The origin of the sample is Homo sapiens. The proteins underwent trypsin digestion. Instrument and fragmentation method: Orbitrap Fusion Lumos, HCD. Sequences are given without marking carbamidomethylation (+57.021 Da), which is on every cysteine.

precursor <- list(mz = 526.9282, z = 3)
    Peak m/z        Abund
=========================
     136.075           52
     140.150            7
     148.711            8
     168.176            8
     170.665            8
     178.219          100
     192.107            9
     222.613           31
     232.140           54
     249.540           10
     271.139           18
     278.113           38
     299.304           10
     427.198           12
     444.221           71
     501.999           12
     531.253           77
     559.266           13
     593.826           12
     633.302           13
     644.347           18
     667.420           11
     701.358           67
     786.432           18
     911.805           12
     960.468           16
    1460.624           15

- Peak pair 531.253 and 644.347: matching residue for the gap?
  Spacing 113.094 -> leucine or isoleucine (L/I), residue mass 113.084.

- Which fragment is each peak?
  232.140 y2 +GR | 444.221 y4 +PD | 222.613 y4^2+ | 531.253 y5 +S | 644.347 y6 +L | 701.358 y7 +G | 960.468 y9 +CV | 278.113 b2 +YN | 427.198 y4-17 | 559.266 internal-K(+114.04)CVG | 136.075 imm. Y

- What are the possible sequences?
  YNVK(+114.04)CVGLSPDGR 0.99

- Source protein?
  Periodic tryptophan protein 2 homolog (PWP2, Q15269), residues 56 to 68.

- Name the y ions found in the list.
  y2, y4, y5, y6, y7 and y9.

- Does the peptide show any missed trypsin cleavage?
  No.

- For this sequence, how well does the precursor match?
  Error +0.5 ppm vs. calculated m/z 526.9280.